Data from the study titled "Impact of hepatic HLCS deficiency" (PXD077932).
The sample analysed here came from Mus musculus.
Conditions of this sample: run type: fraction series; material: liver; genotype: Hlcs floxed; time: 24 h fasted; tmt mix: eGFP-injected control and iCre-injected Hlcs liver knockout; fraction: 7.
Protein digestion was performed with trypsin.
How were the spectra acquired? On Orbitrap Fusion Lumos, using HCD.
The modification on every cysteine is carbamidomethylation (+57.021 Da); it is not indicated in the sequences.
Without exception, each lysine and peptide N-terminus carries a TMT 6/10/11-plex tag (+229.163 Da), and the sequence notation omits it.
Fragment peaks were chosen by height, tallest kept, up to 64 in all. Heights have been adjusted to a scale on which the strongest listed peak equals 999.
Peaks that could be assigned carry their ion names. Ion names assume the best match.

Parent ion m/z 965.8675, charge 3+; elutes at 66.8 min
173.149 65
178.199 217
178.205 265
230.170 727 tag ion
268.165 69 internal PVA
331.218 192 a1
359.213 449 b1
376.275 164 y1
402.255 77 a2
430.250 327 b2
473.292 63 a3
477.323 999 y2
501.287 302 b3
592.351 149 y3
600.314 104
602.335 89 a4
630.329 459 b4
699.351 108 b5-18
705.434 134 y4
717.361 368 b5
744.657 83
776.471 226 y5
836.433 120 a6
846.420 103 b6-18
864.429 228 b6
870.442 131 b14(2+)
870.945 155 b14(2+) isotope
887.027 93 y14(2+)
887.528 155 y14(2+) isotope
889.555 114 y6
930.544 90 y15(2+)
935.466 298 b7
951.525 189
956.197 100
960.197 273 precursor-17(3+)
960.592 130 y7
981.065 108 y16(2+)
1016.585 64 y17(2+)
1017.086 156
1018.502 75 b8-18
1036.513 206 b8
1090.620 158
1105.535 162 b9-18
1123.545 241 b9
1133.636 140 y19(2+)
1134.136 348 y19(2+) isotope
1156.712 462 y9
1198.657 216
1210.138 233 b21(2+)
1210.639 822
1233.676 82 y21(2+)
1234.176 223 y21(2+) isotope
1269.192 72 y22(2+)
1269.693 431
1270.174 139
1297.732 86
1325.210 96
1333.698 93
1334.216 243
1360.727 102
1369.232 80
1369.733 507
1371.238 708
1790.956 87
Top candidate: EAAESFATSPLSYRPVAIALDTK
Est. probability: 0.99
Also possible: none
Modifications: only the fixed ones
Elemental formula: C125[13C]8H213N29[15N]2O40
Calculated mass: 2894.5795 Da
Share of listed intensity explained: 65%
Backbone bonds with an ion: 17 of 22
Organism: Mus musculus
Observed mass: 2894.581 Da
Order taken from the database: P10-R14, P15-V16